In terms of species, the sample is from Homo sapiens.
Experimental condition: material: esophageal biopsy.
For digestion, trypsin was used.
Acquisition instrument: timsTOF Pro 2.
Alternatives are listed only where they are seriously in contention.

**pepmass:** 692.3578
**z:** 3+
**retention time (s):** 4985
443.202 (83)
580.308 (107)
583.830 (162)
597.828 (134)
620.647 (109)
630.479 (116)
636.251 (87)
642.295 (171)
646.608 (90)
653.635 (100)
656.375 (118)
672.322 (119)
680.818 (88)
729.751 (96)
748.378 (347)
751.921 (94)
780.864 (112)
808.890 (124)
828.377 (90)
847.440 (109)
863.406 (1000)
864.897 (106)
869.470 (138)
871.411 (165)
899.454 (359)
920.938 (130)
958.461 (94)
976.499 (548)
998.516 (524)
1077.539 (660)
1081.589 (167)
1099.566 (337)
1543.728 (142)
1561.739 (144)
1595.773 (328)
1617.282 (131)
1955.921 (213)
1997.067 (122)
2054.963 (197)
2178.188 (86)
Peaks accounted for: 748.378 (y7) | 863.406 (y8 +D) | 976.499 (y9 +I) | 1077.539 (y10 +T) | 899.454 (b8) | 998.516 (b9 +V) | 1099.566 (b10 +T) | 958.461 (y9-H2O) | 597.828 (b11-H2O²⁺)
Call: KLTDPTGWVTIDENTGSIK 0.90
Chemical formula: C91H147N23O32; Theoretical neutral mass: 2074.0582 Da; Backbone bonds with an ion: 5 of 18; Source protein: Desmocollin-2 (DSC2, Q02487); Location: 510-528; Stretches of unproven order: K1-W8, E13-K19